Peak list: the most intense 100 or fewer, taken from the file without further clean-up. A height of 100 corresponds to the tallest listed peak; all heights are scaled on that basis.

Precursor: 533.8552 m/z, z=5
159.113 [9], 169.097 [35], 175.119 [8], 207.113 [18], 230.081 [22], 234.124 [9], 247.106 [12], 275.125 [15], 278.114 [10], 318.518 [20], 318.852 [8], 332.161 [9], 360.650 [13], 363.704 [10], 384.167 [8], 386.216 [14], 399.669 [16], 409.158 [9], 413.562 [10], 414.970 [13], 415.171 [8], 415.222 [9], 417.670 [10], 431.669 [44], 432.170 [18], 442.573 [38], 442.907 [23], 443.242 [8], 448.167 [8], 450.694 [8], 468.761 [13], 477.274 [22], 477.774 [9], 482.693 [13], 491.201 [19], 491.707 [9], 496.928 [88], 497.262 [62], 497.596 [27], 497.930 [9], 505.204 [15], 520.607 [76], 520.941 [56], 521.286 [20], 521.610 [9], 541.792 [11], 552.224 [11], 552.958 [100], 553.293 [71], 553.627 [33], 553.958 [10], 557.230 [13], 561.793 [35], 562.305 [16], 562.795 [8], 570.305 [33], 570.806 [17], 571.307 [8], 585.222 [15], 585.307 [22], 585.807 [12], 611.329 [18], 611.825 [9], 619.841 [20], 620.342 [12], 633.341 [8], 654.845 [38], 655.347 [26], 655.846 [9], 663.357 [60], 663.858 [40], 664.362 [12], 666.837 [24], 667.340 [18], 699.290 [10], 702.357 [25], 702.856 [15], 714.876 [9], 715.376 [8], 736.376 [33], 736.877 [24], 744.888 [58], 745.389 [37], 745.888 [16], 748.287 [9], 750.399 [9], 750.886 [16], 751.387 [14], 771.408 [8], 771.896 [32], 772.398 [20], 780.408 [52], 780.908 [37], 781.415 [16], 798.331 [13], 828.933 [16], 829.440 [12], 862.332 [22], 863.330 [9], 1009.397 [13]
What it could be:
  YM(+15.99)HHYNFPAYSVGEARPSRGPGR (confidence 99%)
Modifications: oxidation on M2
Monoisotopic mass: 2664.2404 Da
Error: -0.3 ppm
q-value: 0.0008
Protein: Polyribonucleotide nucleotidyltransferase (pnp, Q18BI4)
Taxon: Clostridioides difficile
Peak annotations: 552.958 -> y(16)+++, 496.928 -> y(14)+++, 520.607 -> y(15)+++, 553.293 -> y(16)+++ 13C, 497.262 -> y(14)+++ 13C, 663.357 -> y(13)++, 744.888 -> y(14)++, 520.941 -> y(15)+++ 13C, 780.408 -> y(15)++, 431.669 -> b(6)++, 663.858 -> y(13)++ 13C, 654.845 -> y(13)-NH3++, 442.573 -> y(13)+++, 745.389 -> y(14)++ 13C, 780.908 -> y(15)++ 13C, 169.097 -> internal PA, 561.793 -> y(11)-NH3++, 736.376 -> y(14)-NH3++, 570.305 -> y(11)++, 553.627 -> y(16)+++ 13C2, 771.896 -> y(15)-NH3++, 497.596 -> y(14)+++ 13C2, 655.347 -> y(13)-NH3++ 13C, 736.877 -> y(14)-NH3++ 13C, 442.907 -> y(13)+++ 13C, 862.332 -> b(6), 477.274 -> y(9)++, 318.518 -> y(9)+++, 619.841 -> y(12)++, 772.398 -> y(15)-NH3++ 13C, 432.170 -> b(6)++ 13C, 570.806 -> y(11)++ 13C, 745.888 -> y(14)++ 13C2, 828.933 -> y(16)++, 781.415 -> y(15)++ 13C2, 505.204 -> b(7)++, 275.125 -> internal HH, 585.222 -> b(4), 386.216 -> y(4), 1009.397 -> b(7), 468.761 -> y(9)-NH3++, 557.230 -> a(4), 798.331 -> b(6)-CH4SO, 664.362 -> y(13)++ 13C2, 620.342 -> y(12)++ 13C, 829.440 -> y(16)++ 13C, 247.106 -> b(2)-CH4SO, 541.792 -> y(10)++, 278.114 -> internal YN, 413.562 -> y(12)+++, 363.704 -> y(7)++, 553.958 -> y(16)+++ 13C3, 655.846 -> y(13)-NH3++ 13C2, 332.161 -> internal PAY, 497.930 -> y(14)+++ 13C3, 477.774 -> y(9)++ 13C, 863.330 -> b(6) 13C, 748.287 -> b(5), 571.307 -> y(11)++ 13C2, 771.408 -> y(15)-H2O++, 318.852 -> y(9)+++ 13C, 448.167 -> b(3), 175.119 -> y(1), 443.242 -> y(13)+++ 13C2, 415.171 -> internal HYN, 384.167 -> b(3)-CH4SO

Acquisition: Species: Clostridioides difficile 630. Conditions of this sample: strain: 630; material: cell lysate; extract: RNA-bait pull-down eluate (streptavidin beads). Proteins were proteolysed with trypsin. Peptides were fragmented with HCD and the spectra were recorded on Orbitrap Fusion.